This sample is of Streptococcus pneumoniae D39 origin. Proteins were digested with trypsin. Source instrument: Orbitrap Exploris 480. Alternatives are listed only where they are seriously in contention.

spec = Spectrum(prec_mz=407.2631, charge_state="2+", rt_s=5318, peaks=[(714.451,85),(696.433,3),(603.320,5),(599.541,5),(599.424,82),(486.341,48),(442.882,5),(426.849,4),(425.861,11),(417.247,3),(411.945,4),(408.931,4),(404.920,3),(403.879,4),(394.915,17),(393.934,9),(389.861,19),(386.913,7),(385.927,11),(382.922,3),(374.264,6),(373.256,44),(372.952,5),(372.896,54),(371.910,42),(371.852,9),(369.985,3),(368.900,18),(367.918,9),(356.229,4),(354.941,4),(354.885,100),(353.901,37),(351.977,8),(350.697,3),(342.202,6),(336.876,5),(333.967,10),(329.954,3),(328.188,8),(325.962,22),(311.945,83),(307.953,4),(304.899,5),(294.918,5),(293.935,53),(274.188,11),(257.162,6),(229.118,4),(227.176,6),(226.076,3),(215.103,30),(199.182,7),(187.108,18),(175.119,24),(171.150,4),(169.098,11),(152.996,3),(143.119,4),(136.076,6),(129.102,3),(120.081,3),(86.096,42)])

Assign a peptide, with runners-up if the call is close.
{"VDLLVVR": "high, 99%"}

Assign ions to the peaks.
86.10,L/I immonium
175.12,y1
187.11,a2
215.10,b2
257.16,y2-NH3
274.19,y2
328.19,b3
342.20,DLL internal
356.23,y3-NH3
373.26,y3
486.34,y4
599.42,y5
714.45,y6

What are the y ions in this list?
y1, y2, y3, y4, y5 and y6.

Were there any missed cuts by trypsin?
None present.